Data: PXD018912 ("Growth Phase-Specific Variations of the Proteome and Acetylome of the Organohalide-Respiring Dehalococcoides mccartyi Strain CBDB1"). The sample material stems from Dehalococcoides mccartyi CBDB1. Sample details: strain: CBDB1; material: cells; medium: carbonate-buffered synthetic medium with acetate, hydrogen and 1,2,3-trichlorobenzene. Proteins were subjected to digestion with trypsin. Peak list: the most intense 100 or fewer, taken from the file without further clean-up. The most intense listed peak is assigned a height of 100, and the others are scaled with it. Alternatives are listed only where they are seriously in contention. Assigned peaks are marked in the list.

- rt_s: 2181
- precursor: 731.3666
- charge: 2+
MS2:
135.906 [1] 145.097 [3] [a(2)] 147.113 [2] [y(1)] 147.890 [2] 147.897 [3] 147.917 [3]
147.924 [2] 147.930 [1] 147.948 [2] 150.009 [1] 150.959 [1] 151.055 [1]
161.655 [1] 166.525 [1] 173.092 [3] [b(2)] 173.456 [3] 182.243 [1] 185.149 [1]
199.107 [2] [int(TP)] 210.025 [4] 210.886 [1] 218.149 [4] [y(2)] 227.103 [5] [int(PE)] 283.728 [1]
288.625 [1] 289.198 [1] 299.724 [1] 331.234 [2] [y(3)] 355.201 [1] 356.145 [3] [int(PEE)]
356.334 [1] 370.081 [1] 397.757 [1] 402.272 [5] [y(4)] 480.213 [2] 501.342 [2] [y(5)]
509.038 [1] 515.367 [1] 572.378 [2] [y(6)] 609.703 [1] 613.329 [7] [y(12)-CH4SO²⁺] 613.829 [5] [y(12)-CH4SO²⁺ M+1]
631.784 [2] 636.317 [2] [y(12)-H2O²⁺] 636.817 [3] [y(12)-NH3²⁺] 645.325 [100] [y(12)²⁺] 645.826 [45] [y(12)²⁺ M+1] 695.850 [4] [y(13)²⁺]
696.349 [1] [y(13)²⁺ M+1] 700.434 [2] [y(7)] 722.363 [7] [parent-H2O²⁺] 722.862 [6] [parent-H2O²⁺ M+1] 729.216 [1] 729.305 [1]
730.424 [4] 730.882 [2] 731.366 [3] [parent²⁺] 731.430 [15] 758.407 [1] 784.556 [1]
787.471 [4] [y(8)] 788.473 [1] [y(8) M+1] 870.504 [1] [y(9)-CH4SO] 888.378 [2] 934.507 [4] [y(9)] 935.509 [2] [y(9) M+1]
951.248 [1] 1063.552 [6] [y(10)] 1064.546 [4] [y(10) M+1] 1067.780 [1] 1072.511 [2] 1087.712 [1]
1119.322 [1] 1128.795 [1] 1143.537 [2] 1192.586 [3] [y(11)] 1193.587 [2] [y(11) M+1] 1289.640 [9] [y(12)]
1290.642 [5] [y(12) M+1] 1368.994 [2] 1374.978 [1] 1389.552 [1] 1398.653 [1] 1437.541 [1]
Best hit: ATPEEM(ox)SQAVALAK, probability 99%
Calculated mass: 1460.7181 Da
Precursor mass error: +0.4 ppm
Backbone bonds with an ion: 13 of 13
Observed mass: 1460.719 Da
Residues the ladder does not order: none